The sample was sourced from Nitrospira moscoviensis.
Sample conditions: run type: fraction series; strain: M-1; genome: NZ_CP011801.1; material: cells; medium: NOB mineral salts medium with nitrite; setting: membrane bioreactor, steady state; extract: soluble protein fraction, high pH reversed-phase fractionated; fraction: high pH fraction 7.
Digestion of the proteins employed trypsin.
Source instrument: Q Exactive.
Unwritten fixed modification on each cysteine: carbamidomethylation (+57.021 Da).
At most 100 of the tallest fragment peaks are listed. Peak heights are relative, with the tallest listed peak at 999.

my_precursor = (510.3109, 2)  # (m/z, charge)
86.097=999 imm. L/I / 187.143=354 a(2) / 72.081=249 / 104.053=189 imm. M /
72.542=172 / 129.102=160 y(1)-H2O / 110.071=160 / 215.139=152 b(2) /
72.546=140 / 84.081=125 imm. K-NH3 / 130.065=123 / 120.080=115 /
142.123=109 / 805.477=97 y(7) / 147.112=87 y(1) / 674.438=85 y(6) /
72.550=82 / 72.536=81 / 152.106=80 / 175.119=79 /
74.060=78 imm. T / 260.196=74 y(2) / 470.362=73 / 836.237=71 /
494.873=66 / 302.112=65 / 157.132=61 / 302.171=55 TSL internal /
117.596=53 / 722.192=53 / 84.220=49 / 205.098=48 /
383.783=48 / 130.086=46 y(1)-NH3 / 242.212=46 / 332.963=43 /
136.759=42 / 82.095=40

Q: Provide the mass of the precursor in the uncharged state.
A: M = (m/z − 1.00728) × 2 = 1018.607 Da.

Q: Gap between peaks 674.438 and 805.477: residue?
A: Measured gap 131.039 versus residue mass 131.040: a match to methionine (M).

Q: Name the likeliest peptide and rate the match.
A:
1. LTMTSLLLK [0.99]

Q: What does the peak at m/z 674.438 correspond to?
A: Ion y(6) is the peak at m/z 674.438: the last 6 residues (TSLLLK), charge 1+.

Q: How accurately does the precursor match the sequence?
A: Calculated m/z 510.3121 implies an error of -2.4 ppm.

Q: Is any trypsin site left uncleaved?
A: Missed cleavages: none.

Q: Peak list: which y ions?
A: y1, y2, y6 and y7.